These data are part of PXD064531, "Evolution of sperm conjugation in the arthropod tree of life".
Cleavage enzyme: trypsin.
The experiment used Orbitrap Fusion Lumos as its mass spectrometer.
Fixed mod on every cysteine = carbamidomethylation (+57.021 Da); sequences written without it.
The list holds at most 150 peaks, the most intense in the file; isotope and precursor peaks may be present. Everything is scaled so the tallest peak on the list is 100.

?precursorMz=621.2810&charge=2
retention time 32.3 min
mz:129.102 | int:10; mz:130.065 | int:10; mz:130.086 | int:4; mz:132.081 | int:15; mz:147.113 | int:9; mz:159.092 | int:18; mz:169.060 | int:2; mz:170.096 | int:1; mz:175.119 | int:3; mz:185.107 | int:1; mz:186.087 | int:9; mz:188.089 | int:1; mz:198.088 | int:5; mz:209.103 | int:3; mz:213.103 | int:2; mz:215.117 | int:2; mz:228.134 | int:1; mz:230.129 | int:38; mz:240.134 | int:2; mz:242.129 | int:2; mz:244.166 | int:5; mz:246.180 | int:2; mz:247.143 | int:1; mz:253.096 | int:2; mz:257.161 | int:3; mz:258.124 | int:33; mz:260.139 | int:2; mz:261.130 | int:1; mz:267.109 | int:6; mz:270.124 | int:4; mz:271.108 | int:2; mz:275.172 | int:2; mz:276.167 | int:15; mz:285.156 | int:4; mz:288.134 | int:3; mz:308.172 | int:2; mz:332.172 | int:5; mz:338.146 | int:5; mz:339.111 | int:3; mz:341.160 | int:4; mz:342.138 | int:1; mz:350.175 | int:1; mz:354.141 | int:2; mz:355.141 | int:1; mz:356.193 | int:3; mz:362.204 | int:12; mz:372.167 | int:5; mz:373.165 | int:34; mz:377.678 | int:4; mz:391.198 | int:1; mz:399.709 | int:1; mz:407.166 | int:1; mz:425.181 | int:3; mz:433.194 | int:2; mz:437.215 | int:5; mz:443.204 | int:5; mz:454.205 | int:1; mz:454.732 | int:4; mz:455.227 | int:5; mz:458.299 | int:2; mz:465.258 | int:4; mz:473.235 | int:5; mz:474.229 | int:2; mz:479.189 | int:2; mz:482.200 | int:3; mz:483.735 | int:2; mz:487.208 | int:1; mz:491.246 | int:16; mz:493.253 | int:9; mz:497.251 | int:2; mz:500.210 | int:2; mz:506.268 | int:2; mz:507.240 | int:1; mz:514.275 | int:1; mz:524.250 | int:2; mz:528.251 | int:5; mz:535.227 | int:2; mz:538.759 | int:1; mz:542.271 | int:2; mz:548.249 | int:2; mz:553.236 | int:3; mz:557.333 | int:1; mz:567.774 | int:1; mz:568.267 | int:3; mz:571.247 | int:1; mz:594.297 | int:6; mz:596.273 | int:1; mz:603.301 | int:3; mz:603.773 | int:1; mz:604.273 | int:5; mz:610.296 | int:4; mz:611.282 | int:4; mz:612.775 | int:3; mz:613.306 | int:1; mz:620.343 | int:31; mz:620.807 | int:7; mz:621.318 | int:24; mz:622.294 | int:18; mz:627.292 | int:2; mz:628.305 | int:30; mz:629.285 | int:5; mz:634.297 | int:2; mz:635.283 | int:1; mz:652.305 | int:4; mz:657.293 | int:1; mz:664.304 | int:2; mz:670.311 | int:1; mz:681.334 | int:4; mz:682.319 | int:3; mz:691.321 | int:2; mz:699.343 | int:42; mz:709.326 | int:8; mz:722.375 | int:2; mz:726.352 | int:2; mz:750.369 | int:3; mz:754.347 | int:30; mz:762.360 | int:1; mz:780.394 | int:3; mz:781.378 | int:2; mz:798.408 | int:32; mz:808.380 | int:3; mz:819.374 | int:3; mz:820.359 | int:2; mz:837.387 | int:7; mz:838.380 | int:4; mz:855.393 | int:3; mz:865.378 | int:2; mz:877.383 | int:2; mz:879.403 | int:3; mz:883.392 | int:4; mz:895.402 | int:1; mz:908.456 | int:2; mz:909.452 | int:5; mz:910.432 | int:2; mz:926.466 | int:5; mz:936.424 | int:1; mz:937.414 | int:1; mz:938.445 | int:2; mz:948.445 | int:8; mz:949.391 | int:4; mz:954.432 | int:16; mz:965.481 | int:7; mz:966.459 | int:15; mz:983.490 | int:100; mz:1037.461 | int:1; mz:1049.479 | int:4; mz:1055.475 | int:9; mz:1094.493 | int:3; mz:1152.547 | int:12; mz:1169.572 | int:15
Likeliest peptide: WTAEPEHDTR
Estimated confidence: very high
Mods: none | Theoretical neutral mass: 1240.5473 Da | Mass error: +0.1 ppm | Protein match: Cytochrome c domain-containing protein (g.21650, A0A1B6GMI2) | Neutral mass: 1240.547 Da | Order not fixed by the main ion series: none
Fragment assignments:
imm. W	159.09
y1+	175.12
a2+	260.14
b2-H2O+	270.12
y2+	276.17
b2+	288.13
b3-H2O+	341.16
y6++	377.68
y3+	391.20
y7-H2O++	433.19
y4+	528.25
y5+	657.29
y6+	754.35
y7-H2O+	865.38
y7+	883.39
y8-H2O+	936.42
y8+	954.43
y9-H2O+	1037.46
y9+	1055.48
Likely interfering peptide: AWGQVAHESQK (2+, m/z 620.81): y1+ 147.11, b2+ 258.12, y2+ 275.17, y3+ 362.20, b4+ 443.20, y4+ 491.25, b5+ 542.27, b6+ 613.31, y5+ 628.31, y6+ 699.34, b7+ 750.37, y7+ 798.41, y8+ 926.47, y9+ 983.49, y10+ 1169.57